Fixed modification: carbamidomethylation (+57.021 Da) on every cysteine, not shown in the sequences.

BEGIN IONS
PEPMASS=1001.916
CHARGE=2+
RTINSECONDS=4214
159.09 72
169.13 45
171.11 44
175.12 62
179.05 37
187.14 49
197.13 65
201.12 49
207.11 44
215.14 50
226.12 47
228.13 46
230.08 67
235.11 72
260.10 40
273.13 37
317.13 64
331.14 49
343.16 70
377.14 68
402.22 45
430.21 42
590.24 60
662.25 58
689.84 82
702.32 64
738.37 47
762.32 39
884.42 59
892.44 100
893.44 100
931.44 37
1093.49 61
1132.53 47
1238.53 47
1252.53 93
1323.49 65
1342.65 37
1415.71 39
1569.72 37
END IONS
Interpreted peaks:
m/z 1323.49: b12+
m/z 317.13: b3+
m/z 590.24: b5+
m/z 402.22: a4+
m/z 430.21: b4+
m/z 260.10: b2+
Peptide call: VCGLCGNFDDNAINDFAT - 80%
Measured neutral mass: 2001.817 Da

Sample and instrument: Species of origin: Homo sapiens. Conditions of this sample: material: saliva. The peptides come from proteins digested with trypsin. Fragmentation by HCD; spectra measured on Q Exactive.